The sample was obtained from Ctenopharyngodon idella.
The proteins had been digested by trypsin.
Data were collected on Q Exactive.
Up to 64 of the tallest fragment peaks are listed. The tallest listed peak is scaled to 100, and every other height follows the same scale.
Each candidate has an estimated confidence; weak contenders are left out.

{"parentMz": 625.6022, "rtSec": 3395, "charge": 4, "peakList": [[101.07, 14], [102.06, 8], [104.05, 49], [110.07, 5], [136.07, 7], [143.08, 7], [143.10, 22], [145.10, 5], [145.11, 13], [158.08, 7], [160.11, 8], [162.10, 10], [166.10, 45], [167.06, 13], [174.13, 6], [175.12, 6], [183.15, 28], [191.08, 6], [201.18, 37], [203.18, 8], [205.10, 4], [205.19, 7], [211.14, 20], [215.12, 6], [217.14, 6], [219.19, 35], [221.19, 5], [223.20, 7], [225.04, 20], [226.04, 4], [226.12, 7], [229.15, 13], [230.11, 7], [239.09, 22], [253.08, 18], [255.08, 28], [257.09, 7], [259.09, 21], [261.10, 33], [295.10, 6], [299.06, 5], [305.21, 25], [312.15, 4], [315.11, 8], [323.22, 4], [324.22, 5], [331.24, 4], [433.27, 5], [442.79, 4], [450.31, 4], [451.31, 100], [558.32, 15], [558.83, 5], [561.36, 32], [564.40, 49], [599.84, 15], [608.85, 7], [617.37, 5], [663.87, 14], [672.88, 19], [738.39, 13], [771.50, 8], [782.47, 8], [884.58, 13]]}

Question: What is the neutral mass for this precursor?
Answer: The calculation (m/z − 1.00728) × 4 returns 2498.380 Da.

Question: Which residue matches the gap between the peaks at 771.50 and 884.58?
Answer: It works out to 113.08, which fits leucine or isoleucine (L/I) (residue mass 113.08).

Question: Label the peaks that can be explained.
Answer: [(451.31, "y1"), (564.40, "y2"), (782.47, "y4"), (561.36, "b3"), (771.50, "b5"), (884.58, "b6"), (442.79, "b6++"), (558.32, "b8++"), (608.85, "b9++"), (672.88, "b10++"), (738.39, "b11++"), (599.84, "b9-H2O++"), (663.87, "b10-H2O++"), (101.07, "a2"), (324.22, "internal-PII"), (102.06, "immonium E"), (104.05, "immonium M")]

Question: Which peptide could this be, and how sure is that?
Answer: AGK[+304.2054]PIIC[+57.0215]ATQMLESMIK[+304.2054]
Estimated probability: 99%

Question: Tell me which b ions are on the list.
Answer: b3, b5, b6, b8, b9, b10 and b11.

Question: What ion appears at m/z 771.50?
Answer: The m/z 771.50 peak is b5, meaning the first 5 residues (AGKPI), charge 1+.

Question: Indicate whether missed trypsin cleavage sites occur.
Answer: No, none.